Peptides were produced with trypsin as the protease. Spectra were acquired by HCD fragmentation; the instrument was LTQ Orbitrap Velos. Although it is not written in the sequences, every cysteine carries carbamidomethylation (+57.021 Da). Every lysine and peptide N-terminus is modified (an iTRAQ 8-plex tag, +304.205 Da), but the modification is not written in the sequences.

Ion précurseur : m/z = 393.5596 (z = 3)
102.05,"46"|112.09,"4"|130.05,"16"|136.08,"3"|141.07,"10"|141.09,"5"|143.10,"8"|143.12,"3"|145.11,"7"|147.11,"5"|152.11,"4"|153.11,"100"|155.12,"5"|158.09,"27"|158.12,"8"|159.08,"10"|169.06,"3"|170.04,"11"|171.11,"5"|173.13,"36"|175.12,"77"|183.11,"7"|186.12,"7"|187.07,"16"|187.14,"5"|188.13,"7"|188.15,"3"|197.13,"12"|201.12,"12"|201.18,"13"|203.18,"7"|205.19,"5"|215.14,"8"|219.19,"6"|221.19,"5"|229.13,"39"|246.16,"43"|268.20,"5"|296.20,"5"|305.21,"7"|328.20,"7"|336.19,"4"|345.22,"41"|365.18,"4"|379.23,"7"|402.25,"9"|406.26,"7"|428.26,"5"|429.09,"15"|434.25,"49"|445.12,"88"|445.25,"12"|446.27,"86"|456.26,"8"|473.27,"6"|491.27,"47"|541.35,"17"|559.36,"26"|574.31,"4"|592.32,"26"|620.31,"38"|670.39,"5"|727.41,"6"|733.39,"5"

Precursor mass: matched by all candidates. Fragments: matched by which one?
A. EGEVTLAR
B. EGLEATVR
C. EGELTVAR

Option C, EGELTVAR. Matched b and y ions: 6 for A, 6 for B and 8 for C.

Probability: 0.99
Peak identities: 102.05 (immonium E), 112.09 (immonium R-NH3), 143.12 (internal-VA-CO), 158.09 (y1-NH3+), 159.08 (internal-GE-CO), 169.06 (internal-GE-H2O), 171.11 (internal-VA), 173.13 (internal-TV-CO), 175.12 (y1+), 183.11 (internal-TV-H2O), 187.07 (internal-GE), 187.14 (internal-LT-CO), 197.13 (internal-LT-H2O), 201.12 (internal-TV), 215.14 (internal-LT), 229.13 (y2-NH3+), 246.16 (y2+), 305.21 (tag ion), 328.20 (y3-NH3+), 345.22 (y3+), 406.26 (a1+), 428.26 (y4-H2O+), 434.25 (b1+), 446.27 (y4+), 473.27 (b2-H2O+), 491.27 (b2+), 541.35 (y5-H2O+), 559.36 (y5+), 592.32 (a3+), 620.31 (b3+), 670.39 (y6-H2O+), 727.41 (y7-H2O+)